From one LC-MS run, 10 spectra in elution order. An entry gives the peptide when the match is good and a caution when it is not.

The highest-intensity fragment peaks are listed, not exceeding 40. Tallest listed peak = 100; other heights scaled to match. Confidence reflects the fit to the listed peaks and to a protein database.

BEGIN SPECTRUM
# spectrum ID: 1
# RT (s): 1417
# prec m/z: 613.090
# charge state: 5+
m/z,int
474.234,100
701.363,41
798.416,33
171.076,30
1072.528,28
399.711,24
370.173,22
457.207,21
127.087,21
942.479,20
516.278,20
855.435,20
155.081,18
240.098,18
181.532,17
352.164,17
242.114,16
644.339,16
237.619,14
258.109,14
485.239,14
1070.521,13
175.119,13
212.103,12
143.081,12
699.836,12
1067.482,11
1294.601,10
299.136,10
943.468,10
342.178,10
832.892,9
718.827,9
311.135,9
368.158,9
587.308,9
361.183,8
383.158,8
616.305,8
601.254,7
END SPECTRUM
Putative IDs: {"GPSGAP[+15.9949]GPDGNKGEAGAVGAP[+15.9949]GSAGASGPGGLP[+15.9949]GER": 0.30}
Assignments: 127.087 -> a2, 143.081 -> int. P[+15.9949]G-CO, 155.081 -> b2, 171.076 -> int. P[+15.9949]G, 175.119 -> y1, 212.103 -> int. GPG, 237.619 -> y4^2, 240.098 -> int. GEA-H2O, 242.114 -> b3, 258.109 -> int. GEA, 299.136 -> b4, 342.178 -> y7-H2O^2, 352.164 -> b5-H2O, 361.183 -> y3, 370.173 -> b5, 383.158 -> int. P[+15.9949]GPD, 399.711 -> y8^2, 457.207 -> y4-NH3, 474.234 -> y4, 587.308 -> y5, 644.339 -> y6, 699.836 -> y16^2, 701.363 -> y7, 718.827 -> b17^2, 798.416 -> y8, 855.435 -> y9, 942.479 -> y10, 1070.521 -> y12, 1294.601 -> b32^2

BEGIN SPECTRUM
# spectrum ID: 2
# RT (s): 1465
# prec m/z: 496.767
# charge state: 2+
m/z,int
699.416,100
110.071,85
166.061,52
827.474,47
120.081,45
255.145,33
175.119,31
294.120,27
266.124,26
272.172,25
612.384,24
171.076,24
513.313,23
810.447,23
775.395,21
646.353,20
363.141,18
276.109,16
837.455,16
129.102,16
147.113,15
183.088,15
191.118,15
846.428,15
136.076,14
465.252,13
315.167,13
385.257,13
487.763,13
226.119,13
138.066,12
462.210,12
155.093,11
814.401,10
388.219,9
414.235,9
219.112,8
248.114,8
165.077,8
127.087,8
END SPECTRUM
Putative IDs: {"[+27.9949]-HQSVQLPR": 0.90}
Chemical formula: C42H69N15O13
Matched intensity: 66%
Bonds covered: 7 of 7
Assignments: 110.071 -> imm(H), 138.066 -> a1, 166.061 -> b1, 175.119 -> y1, 255.145 -> y2-NH3, 266.124 -> a2, 272.172 -> y2, 276.109 -> b2-H2O, 294.120 -> b2, 315.167 -> int. QSV, 363.141 -> b3-H2O, 385.257 -> y3, 462.210 -> b4-H2O, 487.763 -> precursor-H2O^2, 513.313 -> y4, 612.384 -> y5, 699.416 -> y6, 810.447 -> y7-NH3, 827.474 -> y7

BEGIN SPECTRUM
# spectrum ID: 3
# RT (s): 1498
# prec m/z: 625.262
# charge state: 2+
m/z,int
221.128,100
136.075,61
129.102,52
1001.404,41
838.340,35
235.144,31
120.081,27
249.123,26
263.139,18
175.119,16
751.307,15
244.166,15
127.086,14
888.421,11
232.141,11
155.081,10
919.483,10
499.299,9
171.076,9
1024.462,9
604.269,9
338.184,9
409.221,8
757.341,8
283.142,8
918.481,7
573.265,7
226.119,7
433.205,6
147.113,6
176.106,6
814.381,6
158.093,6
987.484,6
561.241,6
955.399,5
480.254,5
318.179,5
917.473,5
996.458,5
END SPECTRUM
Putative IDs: {"TFYSC[+57.0215]T[+27.9949]TEGR": 0.45, "TFYSC[+57.0215]TT[+27.9949]EGR": 0.40}
Too few site-determining ions to place the modification firmly.
Assignments, taking the likeliest candidate: 120.081 -> imm(F), 136.075 -> imm(Y), 158.093 -> y1-NH3, 175.119 -> y1, 221.128 -> a2, 232.141 -> y2, 249.123 -> b2, 573.265 -> y5-H2O, 751.307 -> y6, 838.340 -> y7, 1001.404 -> y8

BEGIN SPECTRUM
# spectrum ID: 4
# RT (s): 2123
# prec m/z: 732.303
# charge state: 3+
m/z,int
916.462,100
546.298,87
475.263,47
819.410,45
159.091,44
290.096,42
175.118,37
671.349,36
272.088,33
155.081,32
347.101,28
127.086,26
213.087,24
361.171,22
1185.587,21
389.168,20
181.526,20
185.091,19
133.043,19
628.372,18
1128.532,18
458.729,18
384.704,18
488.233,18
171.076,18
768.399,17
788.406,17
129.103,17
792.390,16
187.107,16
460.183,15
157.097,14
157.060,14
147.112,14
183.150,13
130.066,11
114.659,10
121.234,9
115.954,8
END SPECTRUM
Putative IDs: {"SSDVC[+57.0215]ADC[+57.0215]NGPDPSWASVNR selected as M+1": 0.90}
Chemical formula: C87H132N28O35S2
Matched intensity: 73%
Bonds covered: 9 of 19
Assignments: 127.086 -> int. GP-CO, 133.043 -> imm(C(cam)), 155.081 -> int. GP, 157.060 -> b2-H2O, 157.097 -> int. PS-CO, 159.091 -> imm(W), 175.118 -> y1, 185.091 -> int. PS, 187.107 -> int. SV, 213.087 -> int. PD, 272.088 -> b3-H2O, 290.096 -> b3, 347.101 -> int. C[+57.0215]AD, 361.171 -> a4, 389.168 -> b4, 458.729 -> y8^2, 475.263 -> y4, 546.298 -> y5, 819.410 -> y7, 916.462 -> y8, 1128.532 -> y10, 1185.587 -> y11

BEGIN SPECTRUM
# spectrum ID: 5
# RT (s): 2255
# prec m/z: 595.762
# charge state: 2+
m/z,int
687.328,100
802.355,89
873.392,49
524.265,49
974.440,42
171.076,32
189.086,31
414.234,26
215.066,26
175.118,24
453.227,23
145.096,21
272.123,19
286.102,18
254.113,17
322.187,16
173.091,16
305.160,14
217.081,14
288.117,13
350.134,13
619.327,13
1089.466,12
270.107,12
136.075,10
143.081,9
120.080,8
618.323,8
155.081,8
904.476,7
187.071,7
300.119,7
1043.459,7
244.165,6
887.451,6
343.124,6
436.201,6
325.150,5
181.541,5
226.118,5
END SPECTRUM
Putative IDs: {"TS[+27.9949]TADYAMFR": 0.50, "[+27.9949]-TSTADYAMFR": 0.35}
Too few site-determining ions to place the modification firmly.
Assignments, taking the likeliest candidate: 120.080 -> imm(F), 136.075 -> imm(Y), 145.096 -> int. TA-CO, 155.081 -> int. TA-H2O, 173.091 -> int. TA, 175.118 -> y1, 187.071 -> int. AD, 189.086 -> a2, 217.081 -> b2, 270.107 -> int. S[+27.9949]TA-H2O, 288.117 -> int. S[+27.9949]TA, 300.119 -> b3-H2O, 305.160 -> y2-NH3, 322.187 -> y2, 350.134 -> int. ADY, 436.201 -> y3-NH3, 453.227 -> y3, 524.265 -> y4, 687.328 -> y5, 802.355 -> y6, 873.392 -> y7, 974.440 -> y8, 1089.466 -> y9

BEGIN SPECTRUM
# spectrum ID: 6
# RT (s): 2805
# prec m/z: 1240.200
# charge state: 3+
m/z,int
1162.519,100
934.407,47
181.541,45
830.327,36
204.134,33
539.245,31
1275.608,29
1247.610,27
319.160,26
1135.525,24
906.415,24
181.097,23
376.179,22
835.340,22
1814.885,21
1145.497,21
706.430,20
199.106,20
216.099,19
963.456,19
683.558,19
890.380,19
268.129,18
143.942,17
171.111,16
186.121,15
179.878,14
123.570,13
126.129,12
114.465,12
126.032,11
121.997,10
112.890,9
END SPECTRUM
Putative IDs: {"RC[+57.0215]SETGGSVVELPTVSQEPSGPSDSETDC[+57.0215]MYGN[+0.9840]GK": 0.90}
Chemical formula: C149H236N42O63S3
Matched intensity: 63%
Bonds covered: 9 of 34
Assignments: 171.111 -> int. PT-CO, 181.097 -> int. PT-H2O, 199.106 -> int. PT, 204.134 -> y2, 216.099 -> int. SQ, 319.160 -> y3, 376.179 -> y4, 539.245 -> y5, 830.327 -> y7, 835.340 -> b8, 906.415 -> a9, 934.407 -> b9, 1145.497 -> b11-NH3, 1162.519 -> b11, 1247.610 -> a12, 1275.608 -> b12

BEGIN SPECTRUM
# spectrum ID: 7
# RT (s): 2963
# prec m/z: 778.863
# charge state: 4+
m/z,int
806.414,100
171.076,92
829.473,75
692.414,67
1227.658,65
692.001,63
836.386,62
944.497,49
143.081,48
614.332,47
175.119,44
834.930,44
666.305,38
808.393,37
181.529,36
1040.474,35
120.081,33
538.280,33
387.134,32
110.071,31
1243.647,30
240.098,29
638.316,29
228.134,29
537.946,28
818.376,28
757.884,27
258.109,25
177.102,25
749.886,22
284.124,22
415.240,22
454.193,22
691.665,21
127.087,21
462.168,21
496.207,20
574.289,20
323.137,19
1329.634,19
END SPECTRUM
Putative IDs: {"GFP[+15.9949]GPP[+15.9949]GP[+15.9949]DGLP[+15.9949]GSM[+15.9949]GP[+15.9949]P[+15.9949]GTPSVDHGFLVTR": 0.15, "GFP[+15.9949]GP[+15.9949]P[+15.9949]GPDGLP[+15.9949]GSM[+15.9949]GP[+15.9949]P[+15.9949]GTPSVDHGFLVTR": 0.15}
Too few site-determining ions to place the modification firmly.
Assignments, taking the likeliest candidate: 110.071 -> imm(H), 120.081 -> imm(F), 143.081 -> int. P[+15.9949]G-CO, 171.076 -> int. P[+15.9949]G, 175.119 -> y1, 177.102 -> a2, 240.098 -> int. P[+15.9949]GS-H2O, 258.109 -> int. P[+15.9949]GS, 284.124 -> int. P[+15.9949]GP[+15.9949], 415.240 -> y7^2, 462.168 -> int. P[+15.9949]GSM[+15.9949]G, 496.207 -> int. PP[+15.9949]GP[+15.9949]D, 537.946 -> y15^3, 538.280 -> y15^3 isotope, 614.332 -> y11^2, 691.665 -> y20^3, 692.414 -> y6, 749.886 -> y14^2, 806.414 -> y15^2, 829.473 -> y7, 834.930 -> y16^2, 944.497 -> y8, 1040.474 -> b11, 1227.658 -> y11

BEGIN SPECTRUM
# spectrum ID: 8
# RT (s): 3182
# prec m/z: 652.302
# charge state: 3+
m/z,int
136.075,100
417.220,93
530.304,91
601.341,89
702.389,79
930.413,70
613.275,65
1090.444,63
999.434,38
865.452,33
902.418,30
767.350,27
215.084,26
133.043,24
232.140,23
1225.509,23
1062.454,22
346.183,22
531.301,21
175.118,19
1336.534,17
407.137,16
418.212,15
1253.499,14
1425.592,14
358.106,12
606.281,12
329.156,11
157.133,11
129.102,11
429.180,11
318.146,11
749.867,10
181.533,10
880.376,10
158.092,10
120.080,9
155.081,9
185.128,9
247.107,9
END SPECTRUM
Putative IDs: {"C[+39.9949]VDVRPGYC[+57.0215]YTALANGR": 0.70}
Assignments: 133.043 -> imm(C(cam)), 136.075 -> imm(Y), 155.081 -> int. PG, 157.133 -> int. AL-CO, 158.092 -> y1-NH3, 175.118 -> y1, 185.128 -> int. AL, 215.084 -> a2, 232.140 -> y2, 318.146 -> int. PGY, 329.156 -> y3-NH3, 346.183 -> y3, 358.106 -> b3, 417.220 -> y4, 530.304 -> y5, 601.341 -> y6, 613.275 -> b5, 702.389 -> y7, 749.867 -> y13^2, 767.350 -> b7, 865.452 -> y8, 902.418 -> a8, 930.413 -> b8, 1062.454 -> a9, 1090.444 -> b9, 1225.509 -> a10, 1253.499 -> b10, 1336.534 -> b11-H2O, 1425.592 -> b12

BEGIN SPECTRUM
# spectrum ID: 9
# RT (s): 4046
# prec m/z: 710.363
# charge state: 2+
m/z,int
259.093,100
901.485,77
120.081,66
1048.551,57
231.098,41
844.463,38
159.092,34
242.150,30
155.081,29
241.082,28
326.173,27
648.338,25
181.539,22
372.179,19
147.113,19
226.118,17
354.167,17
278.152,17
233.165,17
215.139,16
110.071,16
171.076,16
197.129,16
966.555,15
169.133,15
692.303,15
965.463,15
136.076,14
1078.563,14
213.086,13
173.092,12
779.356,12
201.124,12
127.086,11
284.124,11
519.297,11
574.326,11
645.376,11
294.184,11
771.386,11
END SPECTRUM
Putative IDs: {"EEIFGPVQ[+0.9840]QIMK": 0.95}
Chemical formula: C64H102N14O20S
Matched intensity: 67%
Bonds covered: 8 of 11
Assignments: 120.081 -> imm(F), 127.086 -> int. GP-CO, 147.113 -> y1, 155.081 -> int. GP, 169.133 -> int. PV-CO, 197.129 -> int. PV, 231.098 -> a2, 241.082 -> b2-H2O, 242.150 -> int. QI, 259.093 -> b2, 278.152 -> y2, 326.173 -> int. PVQ[+0.9840], 354.167 -> b3-H2O, 372.179 -> b3, 519.297 -> y4, 648.338 -> y5, 844.463 -> y7, 901.485 -> y8, 1048.551 -> y9

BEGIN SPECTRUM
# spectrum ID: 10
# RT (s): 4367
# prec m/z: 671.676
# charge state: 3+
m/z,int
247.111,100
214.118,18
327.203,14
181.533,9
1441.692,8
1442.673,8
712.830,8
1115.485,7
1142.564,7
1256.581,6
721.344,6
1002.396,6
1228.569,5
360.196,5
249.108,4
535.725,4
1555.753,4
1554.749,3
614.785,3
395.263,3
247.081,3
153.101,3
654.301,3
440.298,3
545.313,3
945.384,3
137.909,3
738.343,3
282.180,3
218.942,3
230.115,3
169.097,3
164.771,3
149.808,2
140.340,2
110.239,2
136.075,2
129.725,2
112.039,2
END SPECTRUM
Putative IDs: {"VNLIGEHTDYNQGLVLPM": 0.90}
Chemical formula: C89H141N23O28S
Matched intensity: 65%
Bonds covered: 8 of 17
Assignments: 136.075 -> imm(Y), 214.118 -> b2, 247.111 -> y2, 327.203 -> b3, 360.196 -> y3, 712.830 -> b13-NH3^2, 721.344 -> b13^2, 1142.564 -> b10, 1256.581 -> b11, 1441.692 -> b13, 1554.749 -> b14, 1555.753 -> b14 isotope

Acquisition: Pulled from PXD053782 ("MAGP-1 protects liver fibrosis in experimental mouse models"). The sample was taken from Mus musculus. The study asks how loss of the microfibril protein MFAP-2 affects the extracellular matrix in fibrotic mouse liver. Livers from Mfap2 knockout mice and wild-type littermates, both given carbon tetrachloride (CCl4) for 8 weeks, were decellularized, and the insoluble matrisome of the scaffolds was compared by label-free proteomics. Conditions of this sample: material: liver extracellular matrix scaffold; genotype: wild type (Mfap2+/+ littermate); treatment: carbon tetrachloride (CCl4) injection; time: 8 weeks of CCl4; extract: decellularized insoluble matrix, in-solution digest. Protease for the digest: trypsin. Acquired on LTQ Orbitrap Elite with HCD.